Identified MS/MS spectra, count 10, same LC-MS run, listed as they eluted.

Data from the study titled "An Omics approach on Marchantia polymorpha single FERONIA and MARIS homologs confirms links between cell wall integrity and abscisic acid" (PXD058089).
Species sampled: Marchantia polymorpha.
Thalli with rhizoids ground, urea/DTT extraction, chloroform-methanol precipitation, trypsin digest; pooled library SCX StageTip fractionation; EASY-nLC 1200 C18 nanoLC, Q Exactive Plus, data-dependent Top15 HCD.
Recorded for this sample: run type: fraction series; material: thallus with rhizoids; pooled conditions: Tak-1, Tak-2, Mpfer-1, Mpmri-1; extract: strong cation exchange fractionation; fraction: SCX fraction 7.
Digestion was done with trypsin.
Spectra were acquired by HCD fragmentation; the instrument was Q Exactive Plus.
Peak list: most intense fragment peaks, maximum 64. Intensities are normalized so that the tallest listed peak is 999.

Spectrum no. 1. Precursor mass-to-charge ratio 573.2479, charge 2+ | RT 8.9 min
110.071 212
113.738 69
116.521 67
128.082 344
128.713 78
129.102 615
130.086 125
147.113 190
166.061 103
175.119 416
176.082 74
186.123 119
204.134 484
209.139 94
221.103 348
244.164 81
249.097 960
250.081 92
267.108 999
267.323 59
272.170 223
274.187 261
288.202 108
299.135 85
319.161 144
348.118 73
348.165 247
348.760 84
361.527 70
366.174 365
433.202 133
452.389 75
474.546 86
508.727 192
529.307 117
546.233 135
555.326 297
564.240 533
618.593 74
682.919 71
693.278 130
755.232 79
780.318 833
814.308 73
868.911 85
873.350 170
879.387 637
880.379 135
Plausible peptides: {"EHVSEMNDGK": "firm"}
Matched peaks: y1 (147.113), y2 (204.134), y3 (319.161), y4 (433.202), y5 (564.240), y6 (693.278), y7 (780.318), y8 (879.387), y9^2+ (508.727), b2 (267.108), b3 (366.174), y1-H2O (129.102), y1-NH3 (130.086), y2-H2O (186.123), y5-H2O (546.233), b2-H2O (249.097), b3-H2O (348.165), H immonium (110.071)

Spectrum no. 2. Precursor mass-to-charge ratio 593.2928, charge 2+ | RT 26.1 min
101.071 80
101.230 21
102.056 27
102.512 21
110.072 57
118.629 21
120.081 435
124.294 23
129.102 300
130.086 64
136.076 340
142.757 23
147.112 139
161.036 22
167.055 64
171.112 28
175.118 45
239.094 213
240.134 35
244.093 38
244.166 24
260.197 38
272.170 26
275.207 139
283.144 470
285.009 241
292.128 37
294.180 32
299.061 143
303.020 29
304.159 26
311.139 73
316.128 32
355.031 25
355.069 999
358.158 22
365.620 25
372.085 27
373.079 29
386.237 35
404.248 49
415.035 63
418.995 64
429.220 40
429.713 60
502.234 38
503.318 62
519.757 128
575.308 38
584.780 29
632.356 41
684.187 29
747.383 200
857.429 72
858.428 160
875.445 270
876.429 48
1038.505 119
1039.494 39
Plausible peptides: {"FYQDEVEKK": "firm"}
Matched peaks: y1 (147.112), y2 (275.207), y3 (404.248), y4 (503.318), y5 (632.356), y6 (747.383), y7 (875.445), y8 (1038.505), y8^2+ (519.757), b2 (311.139), y1-H2O (129.102), y1-NH3 (130.086), y3-H2O (386.237), y7-H2O (857.429), y7-H2O^2+ (429.220), y7-NH3^2+ (429.713), a2 (283.144), precursor-NH3^2+ (584.780), QD internal (244.093), YQ internal (292.128), EVE internal (358.158), Q immonium (101.071), E immonium (102.056), F immonium (120.081), Y immonium (136.076)

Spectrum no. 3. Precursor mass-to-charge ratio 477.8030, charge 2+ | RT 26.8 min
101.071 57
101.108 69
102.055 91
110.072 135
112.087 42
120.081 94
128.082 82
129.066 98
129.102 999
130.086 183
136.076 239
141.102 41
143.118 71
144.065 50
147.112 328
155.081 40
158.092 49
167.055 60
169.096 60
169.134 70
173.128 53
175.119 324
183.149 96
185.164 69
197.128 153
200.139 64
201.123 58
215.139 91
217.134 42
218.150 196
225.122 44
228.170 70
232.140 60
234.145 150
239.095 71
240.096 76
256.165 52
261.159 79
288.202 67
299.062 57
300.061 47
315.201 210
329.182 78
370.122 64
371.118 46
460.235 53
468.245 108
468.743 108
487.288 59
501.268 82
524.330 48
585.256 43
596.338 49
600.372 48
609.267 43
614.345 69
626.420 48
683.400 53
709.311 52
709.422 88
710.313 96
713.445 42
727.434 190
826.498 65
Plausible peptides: {"KVLAEAPVK": "firm"}
Matched peaks: y1 (147.112), y6 (614.345), y7 (727.434), y8 (826.498), b2 (228.170), b7 (709.422), y1-H2O (129.102), y1-NH3 (130.086), y6-H2O (596.338), a1 (101.108), E immonium (102.055)

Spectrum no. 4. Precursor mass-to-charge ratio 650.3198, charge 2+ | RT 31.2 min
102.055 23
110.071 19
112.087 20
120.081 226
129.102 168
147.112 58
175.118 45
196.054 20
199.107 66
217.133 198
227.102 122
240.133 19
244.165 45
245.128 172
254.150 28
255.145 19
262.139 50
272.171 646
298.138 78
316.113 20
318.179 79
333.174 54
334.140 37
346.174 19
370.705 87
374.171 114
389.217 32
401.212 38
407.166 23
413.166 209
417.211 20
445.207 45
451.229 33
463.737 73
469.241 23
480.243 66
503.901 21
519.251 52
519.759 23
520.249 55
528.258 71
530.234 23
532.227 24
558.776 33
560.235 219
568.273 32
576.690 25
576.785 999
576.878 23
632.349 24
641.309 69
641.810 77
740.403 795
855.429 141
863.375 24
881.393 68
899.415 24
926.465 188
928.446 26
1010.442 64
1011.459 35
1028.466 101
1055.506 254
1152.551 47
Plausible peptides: {"FPEADPNKEPR": "firm"}
Matched peaks: y1 (175.118), y2 (272.171), y3 (401.212), y6 (740.403), y6^2+ (370.705), y7 (855.429), y8 (926.465), y8^2+ (463.737), y9 (1055.506), y9^2+ (528.258), y10 (1152.551), y10^2+ (576.785), b2 (245.128), b3 (374.171), b4 (445.207), b5 (560.235), b8 (899.415), b9 (1028.466), y2-NH3 (255.145), y9-H2O^2+ (519.251), y10-NH3^2+ (568.273), a2 (217.133), a3 (346.174), a4 (417.211), precursor-H2O^2+ (641.309), precursor-NH3^2+ (641.810), PE-CO internal (199.107), PE internal (227.102), PEA internal (298.138), EAD internal (316.113), PEAD internal (413.166), PNKE internal (469.241), E immonium (102.055), R-NH3 immonium (112.087), F immonium (120.081)

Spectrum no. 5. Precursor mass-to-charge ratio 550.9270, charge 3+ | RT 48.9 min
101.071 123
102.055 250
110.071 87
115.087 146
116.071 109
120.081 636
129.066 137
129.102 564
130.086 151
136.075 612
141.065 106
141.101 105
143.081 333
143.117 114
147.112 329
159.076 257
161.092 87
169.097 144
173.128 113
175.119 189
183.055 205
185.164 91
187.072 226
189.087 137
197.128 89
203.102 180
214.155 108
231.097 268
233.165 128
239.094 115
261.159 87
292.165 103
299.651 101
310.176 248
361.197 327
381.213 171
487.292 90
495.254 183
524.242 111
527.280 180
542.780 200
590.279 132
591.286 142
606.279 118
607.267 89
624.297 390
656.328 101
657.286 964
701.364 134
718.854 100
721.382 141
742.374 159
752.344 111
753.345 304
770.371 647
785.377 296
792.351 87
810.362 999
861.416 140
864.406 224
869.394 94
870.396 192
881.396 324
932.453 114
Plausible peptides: {"KYYSDLAGEENAYK": "firm"}
Matched peaks: y1 (147.112), y2 (310.176), y3 (381.213), y4 (495.254), y5 (624.297), y6 (753.345), y7 (810.362), y8 (881.396), b2 (292.165), b5 (657.286), b6 (770.371), y1-H2O (129.102), y1-NH3 (130.086), y5-NH3 (607.267), y7-H2O (792.351), a6 (742.374), AG-CO internal (101.071), AG internal (129.066), GE-CO internal (159.076), GE internal (187.072), E immonium (102.055), Y immonium (136.075)

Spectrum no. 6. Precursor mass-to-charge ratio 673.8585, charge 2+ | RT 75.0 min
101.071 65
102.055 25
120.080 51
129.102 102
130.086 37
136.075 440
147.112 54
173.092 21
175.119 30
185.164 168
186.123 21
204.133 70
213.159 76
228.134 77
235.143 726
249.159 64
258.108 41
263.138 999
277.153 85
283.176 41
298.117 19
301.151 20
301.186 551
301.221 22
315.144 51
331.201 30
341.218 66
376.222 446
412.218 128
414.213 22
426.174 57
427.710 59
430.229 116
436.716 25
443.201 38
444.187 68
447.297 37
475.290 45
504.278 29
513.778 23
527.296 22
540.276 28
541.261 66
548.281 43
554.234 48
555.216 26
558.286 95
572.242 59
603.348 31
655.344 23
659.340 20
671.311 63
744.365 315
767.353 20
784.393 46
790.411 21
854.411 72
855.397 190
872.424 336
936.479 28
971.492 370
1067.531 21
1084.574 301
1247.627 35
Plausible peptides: {"VYLVQWQEPGK": "firm"}
Matched peaks: y1 (147.112), y2 (204.133), y3 (301.186), y4 (430.229), y5 (558.286), y6 (744.365), y7 (872.424), y7^2+ (436.716), y8 (971.492), y9 (1084.574), y10 (1247.627), b2 (263.138), b3 (376.222), b4 (475.290), b5 (603.348), y1-H2O (129.102), y1-NH3 (130.086), y2-H2O (186.123), y3-H2O (283.176), y4-H2O (412.218), y5-H2O (540.276), y5-NH3 (541.261), y7-H2O (854.411), y7-NH3 (855.397), y7-H2O^2+ (427.710), a2 (235.143), a4 (447.297), LV-CO internal (185.164), LV internal (213.159), VQ internal (228.134), YL-CO internal (249.159), QE internal (258.108), YL internal (277.153), QW internal (315.144), LVQ internal (341.218), VQW internal (414.213), WQE-H2O internal (426.174), QWQ internal (443.201), WQE internal (444.187), YLVQ internal (504.278), LVQW internal (527.296), QWQE internal (572.242), Q immonium (101.071), E immonium (102.055), Y immonium (136.075)

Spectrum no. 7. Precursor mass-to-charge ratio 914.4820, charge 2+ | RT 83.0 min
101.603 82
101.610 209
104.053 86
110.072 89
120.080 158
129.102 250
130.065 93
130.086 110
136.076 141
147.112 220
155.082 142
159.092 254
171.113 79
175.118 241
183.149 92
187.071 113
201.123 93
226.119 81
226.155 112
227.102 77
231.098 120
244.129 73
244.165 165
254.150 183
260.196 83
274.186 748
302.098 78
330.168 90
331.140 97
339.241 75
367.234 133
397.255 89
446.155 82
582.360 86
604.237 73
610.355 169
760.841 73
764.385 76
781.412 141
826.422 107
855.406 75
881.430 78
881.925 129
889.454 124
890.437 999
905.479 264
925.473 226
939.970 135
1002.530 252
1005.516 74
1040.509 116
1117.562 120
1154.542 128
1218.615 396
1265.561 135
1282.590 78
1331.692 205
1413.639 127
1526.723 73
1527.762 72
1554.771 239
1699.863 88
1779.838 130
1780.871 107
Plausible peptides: {"KDGPVITDLGNMVVDVR": "firm"}
Matched peaks: y1 (175.118), y2 (274.186), y8 (889.454), y9 (1002.530), y10 (1117.562), y11 (1218.615), y12 (1331.692), y16 (1699.863), b2 (244.129), b6 (610.355), b8 (826.422), b15 (1554.771), b2-H2O (226.119), b2-NH3 (227.102), a6 (582.360), precursor-H2O^2+ (905.479), GPV internal (254.150), ITD internal (330.168), GPVI internal (367.234), M immonium (104.053)

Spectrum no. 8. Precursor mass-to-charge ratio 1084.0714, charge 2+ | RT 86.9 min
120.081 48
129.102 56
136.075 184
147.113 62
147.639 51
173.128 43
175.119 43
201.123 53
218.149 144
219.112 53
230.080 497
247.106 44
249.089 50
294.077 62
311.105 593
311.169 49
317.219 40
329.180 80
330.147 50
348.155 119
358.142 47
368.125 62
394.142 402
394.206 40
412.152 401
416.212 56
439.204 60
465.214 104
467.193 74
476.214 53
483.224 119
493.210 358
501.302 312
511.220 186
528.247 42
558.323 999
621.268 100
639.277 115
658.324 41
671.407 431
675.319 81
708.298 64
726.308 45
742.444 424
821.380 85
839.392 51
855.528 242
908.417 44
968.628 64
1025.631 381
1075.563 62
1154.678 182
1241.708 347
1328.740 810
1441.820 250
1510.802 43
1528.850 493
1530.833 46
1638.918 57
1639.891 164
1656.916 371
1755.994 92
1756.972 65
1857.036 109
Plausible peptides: {"YM(ox)TVQSLSSEGLLALGPSVAK": "firm"}
Matched peaks: y1 (147.113), y2 (218.149), y3 (317.219), y5 (501.302), y6 (558.323), y7 (671.407), y8 (742.444), y9 (855.528), y11 (1025.631), y12 (1154.678), y13 (1241.708), y14 (1328.740), y15 (1441.820), y16 (1528.850), y17 (1656.916), y18 (1755.994), y19 (1857.036), b2 (311.105), b3 (412.152), b4 (511.220), b5 (639.277), b6 (726.308), b7 (839.392), y1-H2O (129.102), y2-NH3 (201.123), y17-H2O (1638.918), y17-NH3 (1639.891), b2-CH4SO (247.106), b3-CH4SO (348.155), b3-H2O (394.142), b4-H2O (493.210), b5-H2O (621.268), b6-H2O (708.298), b7-H2O (821.380), b8-H2O (908.417), a4 (483.224), precursor-NH3^2+ (1075.563), M(ox)T internal (249.089), TVQ-H2O internal (311.169), TVQ internal (329.180), TVQS internal (416.212), M(ox)TVQ internal (476.214), Y immonium (136.075)

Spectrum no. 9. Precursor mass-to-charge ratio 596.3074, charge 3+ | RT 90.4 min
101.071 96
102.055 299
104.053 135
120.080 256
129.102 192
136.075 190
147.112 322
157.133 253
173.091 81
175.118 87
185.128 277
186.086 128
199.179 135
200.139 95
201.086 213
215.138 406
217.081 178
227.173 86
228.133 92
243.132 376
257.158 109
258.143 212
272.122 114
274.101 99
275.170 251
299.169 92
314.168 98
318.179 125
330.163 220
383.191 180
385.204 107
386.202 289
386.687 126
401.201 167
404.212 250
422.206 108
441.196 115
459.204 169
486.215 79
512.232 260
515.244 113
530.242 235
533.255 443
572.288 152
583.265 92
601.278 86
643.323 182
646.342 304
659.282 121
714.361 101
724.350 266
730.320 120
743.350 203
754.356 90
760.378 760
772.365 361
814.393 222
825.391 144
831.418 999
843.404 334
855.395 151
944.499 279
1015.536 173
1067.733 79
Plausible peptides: {"IESELAEALANLEEQK": "firm"}
Matched peaks: y1 (147.112), y2 (275.170), y3 (404.212), y4 (533.255), y5 (646.342), y6 (760.378), y7 (831.418), y8 (944.499), y9 (1015.536), b2 (243.132), b3 (330.163), b4 (459.204), b5 (572.288), b6 (643.323), b7 (772.365), b8 (843.404), y1-H2O (129.102), y2-H2O (257.158), y2-NH3 (258.143), y3-H2O (386.202), y4-H2O (515.244), y6-NH3 (743.350), y7-NH3 (814.393), b4-H2O (441.196), b7-H2O (754.356), b8-H2O (825.391), a2 (215.138), LA-CO internal (157.133), AE-CO internal (173.091), LA internal (185.128), AN internal (186.086), NL-CO internal (200.139), AE internal (201.086), ES internal (217.081), NL internal (228.133), AEA internal (272.122), LAN internal (299.169), ELA internal (314.168), LAEA internal (385.204), SELA internal (401.201), NLEE internal (486.215), Q immonium (101.071), E immonium (102.055)

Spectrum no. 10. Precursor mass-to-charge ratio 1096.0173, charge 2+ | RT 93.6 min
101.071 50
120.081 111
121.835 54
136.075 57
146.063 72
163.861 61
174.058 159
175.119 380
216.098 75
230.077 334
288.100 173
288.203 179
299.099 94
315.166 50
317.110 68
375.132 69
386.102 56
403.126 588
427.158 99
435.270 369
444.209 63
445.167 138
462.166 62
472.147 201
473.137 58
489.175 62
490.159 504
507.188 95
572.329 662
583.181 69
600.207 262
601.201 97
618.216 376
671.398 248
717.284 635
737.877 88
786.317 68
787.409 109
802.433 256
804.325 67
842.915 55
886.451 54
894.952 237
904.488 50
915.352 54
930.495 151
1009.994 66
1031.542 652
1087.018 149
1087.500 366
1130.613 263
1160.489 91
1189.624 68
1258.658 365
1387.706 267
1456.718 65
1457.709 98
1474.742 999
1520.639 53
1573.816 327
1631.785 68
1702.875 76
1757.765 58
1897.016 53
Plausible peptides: {"(ac)-MNDSQVSEQVTQMVHFIR": "firm"}
Matched peaks: y1 (175.119), y2 (288.203), y3 (435.270), y4 (572.329), y5 (671.398), y6 (802.433), y7 (930.495), y8 (1031.542), y9 (1130.613), y10 (1258.658), y11 (1387.706), y12 (1474.742), y12^2+ (737.877), y13 (1573.816), y13^2+ (787.409), y15^2+ (894.952), b1 (174.058), b2 (288.100), b3 (403.126), b4 (490.159), b5 (618.216), b6 (717.284), b7 (804.325), b10 (1160.489), b13 (1520.639), y12-H2O (1456.718), y12-NH3 (1457.709), b3-NH3 (386.102), b4-H2O (472.147), b4-NH3 (473.137), b5-H2O (600.207), b8-H2O (915.352), a1 (146.063), a3 (375.132), a4 (462.166), precursor-H2O^2+ (1087.018), precursor-NH3^2+ (1087.500), SQ internal (216.098), ND internal (230.077), NDS-H2O internal (299.099), SQV internal (315.166), NDS internal (317.110), QVSE internal (444.209), NDSQ internal (445.167), Q immonium (101.071), F immonium (120.081)